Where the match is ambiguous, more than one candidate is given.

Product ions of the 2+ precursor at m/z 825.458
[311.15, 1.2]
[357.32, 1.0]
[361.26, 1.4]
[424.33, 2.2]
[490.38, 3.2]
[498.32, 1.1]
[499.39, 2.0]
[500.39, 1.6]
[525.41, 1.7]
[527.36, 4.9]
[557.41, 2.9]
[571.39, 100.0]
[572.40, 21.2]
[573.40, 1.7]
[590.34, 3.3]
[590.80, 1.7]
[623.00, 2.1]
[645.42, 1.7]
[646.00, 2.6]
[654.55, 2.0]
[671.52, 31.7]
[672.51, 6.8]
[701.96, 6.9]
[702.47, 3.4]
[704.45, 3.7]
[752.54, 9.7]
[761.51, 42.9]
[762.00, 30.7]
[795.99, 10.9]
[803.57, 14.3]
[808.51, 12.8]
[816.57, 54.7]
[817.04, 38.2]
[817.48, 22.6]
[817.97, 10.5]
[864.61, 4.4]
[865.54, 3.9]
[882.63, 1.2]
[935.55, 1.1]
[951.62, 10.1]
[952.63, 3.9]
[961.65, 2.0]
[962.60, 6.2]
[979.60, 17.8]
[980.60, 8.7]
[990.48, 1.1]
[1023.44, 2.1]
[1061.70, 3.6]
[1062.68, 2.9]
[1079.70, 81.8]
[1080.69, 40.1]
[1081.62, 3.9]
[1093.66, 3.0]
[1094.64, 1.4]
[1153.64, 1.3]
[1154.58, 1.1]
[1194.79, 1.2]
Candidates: {"TVRVDHRDNPVLTK": "99%"}
Calculated monoisotopic mass: 1648.9009 Da
Bonds covered: 7 of 13
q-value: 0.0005
Ions assigned: [(357.32, "b3"), (490.38, "b8 2+"), (557.41, "y5"), (571.39, "b5"), (572.40, "b5 isotope"), (671.52, "y6"), (672.51, "y6 isotope"), (701.96, "b12 2+"), (752.54, "b13 2+"), (816.57, "parent-H2O 2+"), (864.61, "b7"), (951.62, "a8"), (962.60, "b8-NH3"), (979.60, "b8"), (980.60, "b8 isotope"), (1061.70, "y9-H2O"), (1079.70, "y9"), (1080.69, "y9 isotope"), (1093.66, "b9"), (1094.64, "b9 isotope")]

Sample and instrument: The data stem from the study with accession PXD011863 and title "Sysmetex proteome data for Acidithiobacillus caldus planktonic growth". Sampled organism(s): Acidithiobacillus caldus. The sample: material: planktonic cells. Peptides were generated by digestion with trypsin. Recorded on LTQ Orbitrap Elite. MS2 resolution: low (0.5 m/z tolerance).